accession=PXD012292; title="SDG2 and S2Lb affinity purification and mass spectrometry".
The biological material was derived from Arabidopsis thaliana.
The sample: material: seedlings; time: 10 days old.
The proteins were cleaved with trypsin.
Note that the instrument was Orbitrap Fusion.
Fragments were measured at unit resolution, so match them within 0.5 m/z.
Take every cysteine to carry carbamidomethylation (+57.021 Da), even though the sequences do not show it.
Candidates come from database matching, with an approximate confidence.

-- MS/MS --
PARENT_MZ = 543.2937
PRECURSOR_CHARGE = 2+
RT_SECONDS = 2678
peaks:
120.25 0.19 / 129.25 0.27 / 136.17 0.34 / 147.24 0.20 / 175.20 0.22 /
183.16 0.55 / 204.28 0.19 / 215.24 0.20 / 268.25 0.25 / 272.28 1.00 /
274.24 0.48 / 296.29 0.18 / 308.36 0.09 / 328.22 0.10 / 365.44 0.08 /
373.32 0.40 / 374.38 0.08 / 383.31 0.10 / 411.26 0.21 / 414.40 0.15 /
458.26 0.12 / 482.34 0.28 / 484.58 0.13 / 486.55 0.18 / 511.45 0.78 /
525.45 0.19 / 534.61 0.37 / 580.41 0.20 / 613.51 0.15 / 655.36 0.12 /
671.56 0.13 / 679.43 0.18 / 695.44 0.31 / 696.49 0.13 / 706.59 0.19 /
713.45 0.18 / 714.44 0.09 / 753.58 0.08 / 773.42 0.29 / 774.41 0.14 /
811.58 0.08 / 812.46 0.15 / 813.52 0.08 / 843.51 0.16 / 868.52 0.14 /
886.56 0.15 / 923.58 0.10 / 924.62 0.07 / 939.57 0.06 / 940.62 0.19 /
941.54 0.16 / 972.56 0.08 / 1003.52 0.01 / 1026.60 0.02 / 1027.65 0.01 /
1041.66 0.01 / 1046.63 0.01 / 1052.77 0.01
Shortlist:
* ICLPGGDVVR (prob. 55%)
Neutral mass: 1084.573 Da
Annotation:
y1 175.20
y3 373.32
y9 972.56
b7 713.45
b6-H2O 580.41
b7-H2O 695.44
y2 or b2 274.24
b8 or y8 812.46
p-H2O(2+) 534.61
y3 M+1 374.38
b7-H2O M+1 696.49
b7 M+1 714.44